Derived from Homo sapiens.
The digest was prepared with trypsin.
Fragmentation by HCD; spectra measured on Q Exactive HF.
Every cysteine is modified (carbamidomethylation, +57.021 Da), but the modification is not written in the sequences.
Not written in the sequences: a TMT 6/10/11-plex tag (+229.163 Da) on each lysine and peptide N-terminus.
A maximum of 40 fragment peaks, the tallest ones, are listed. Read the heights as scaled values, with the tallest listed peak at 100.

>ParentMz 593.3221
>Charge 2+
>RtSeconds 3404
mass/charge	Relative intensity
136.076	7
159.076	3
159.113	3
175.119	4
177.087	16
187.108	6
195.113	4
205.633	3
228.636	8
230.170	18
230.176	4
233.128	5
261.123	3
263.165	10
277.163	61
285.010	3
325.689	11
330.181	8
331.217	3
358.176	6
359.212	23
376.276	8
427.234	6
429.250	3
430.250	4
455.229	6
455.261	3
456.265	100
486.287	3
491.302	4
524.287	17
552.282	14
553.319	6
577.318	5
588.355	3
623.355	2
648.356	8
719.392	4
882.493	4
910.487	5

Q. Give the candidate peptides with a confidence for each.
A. EPPPPYVSA
How sure: 99%

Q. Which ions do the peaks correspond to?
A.
b2	456.265
b1	359.212
intact tag	230.170
y2	177.087
internal PPPPY	552.282
immonium Y	136.076
internal PPPY	455.229
internal PPY	358.176
b3	553.319
b6	910.487
a6	882.493
a1	331.217
y2-H2O	159.076

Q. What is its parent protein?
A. Lysosomal-associated transmembrane protein 4B (LAPTM4B, Q86VI4), residues 309 to 317.

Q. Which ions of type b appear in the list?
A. b1, b2, b3 and b6.